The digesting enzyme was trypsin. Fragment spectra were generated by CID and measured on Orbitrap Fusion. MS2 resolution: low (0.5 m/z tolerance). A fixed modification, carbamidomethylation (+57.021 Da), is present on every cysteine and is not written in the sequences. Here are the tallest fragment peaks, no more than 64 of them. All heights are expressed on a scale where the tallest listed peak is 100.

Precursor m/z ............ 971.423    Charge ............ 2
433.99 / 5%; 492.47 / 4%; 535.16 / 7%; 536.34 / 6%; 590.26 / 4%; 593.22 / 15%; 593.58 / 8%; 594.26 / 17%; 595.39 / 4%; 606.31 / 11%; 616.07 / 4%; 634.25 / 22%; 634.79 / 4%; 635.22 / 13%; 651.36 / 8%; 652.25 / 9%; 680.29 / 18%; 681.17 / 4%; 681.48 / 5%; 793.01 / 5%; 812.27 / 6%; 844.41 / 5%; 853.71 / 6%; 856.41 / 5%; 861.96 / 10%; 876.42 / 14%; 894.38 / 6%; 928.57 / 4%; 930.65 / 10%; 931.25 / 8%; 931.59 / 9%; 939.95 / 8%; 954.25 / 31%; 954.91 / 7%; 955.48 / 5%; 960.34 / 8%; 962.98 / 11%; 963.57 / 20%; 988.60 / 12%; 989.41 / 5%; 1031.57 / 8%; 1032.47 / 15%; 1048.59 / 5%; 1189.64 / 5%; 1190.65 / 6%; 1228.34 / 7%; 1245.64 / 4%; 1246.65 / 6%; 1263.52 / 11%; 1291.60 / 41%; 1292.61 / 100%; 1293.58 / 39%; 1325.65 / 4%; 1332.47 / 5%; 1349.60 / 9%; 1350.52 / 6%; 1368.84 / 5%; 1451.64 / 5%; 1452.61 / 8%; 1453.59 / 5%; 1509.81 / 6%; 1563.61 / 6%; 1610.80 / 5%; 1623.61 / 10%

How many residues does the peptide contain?
Peptide length = 16 residues.

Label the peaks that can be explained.
593.22 y4
634.25 b6-NH3
651.36 b6
680.29 y5
681.17 y5 M+1
894.38 b8-NH3
930.65 y7
1031.57 y8
1245.64 b11-NH3
1291.60 y10
1332.47 b12-NH3
1349.60 b12
1350.52 b12 M+1
1451.64 y11

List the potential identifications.
  GYVNGCPYTSYSPYWK, 99%

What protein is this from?
Uncharacterized protein (AB1Y20_002388, A0AB34J8X6), residues 249 to 264.

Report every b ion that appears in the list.
b6 and b12.

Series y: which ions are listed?
y4, y5, y7, y8, y10 and y11.